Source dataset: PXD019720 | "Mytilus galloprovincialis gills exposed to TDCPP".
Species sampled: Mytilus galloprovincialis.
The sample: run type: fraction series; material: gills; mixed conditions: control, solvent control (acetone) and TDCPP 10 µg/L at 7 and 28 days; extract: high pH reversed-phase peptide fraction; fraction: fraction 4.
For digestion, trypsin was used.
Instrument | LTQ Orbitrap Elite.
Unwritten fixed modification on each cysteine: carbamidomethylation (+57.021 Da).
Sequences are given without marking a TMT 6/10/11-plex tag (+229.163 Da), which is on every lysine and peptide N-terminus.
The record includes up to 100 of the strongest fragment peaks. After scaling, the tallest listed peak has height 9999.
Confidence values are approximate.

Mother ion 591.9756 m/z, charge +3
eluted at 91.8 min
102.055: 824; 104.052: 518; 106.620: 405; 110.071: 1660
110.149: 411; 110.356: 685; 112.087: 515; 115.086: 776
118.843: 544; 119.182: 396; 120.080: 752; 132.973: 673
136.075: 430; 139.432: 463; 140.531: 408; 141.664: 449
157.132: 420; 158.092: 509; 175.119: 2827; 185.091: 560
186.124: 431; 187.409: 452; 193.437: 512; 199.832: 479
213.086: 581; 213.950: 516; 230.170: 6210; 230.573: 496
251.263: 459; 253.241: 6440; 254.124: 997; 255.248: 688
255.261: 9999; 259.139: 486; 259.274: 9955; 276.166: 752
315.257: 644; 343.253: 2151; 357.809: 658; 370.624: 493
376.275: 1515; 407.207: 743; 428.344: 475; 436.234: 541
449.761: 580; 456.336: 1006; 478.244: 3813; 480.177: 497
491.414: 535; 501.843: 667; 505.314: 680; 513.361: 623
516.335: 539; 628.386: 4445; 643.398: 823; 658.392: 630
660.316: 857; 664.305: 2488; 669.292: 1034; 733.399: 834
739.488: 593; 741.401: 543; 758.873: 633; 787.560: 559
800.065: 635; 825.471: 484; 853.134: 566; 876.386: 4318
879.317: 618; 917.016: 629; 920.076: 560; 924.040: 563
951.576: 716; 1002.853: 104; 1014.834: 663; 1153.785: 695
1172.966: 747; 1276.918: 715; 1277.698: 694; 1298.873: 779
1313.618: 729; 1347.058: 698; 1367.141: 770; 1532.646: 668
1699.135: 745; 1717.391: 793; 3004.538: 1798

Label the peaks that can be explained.
104.05  M immonium
112.09  R-NH3 immonium
158.09  y1-NH3
175.12  y1
230.17  tag ion
259.14  y2-NH3
276.17  y2
315.26  a1
343.25  b1
407.21  y3
428.34  a2
456.34  b2
478.24  y4
513.36  b3
628.39  b4
664.31  y6
876.39  y8

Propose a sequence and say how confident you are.
LLGDNRPDADAMTR [secure, 99%]

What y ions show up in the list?
y1, y2, y3, y4, y6 and y8.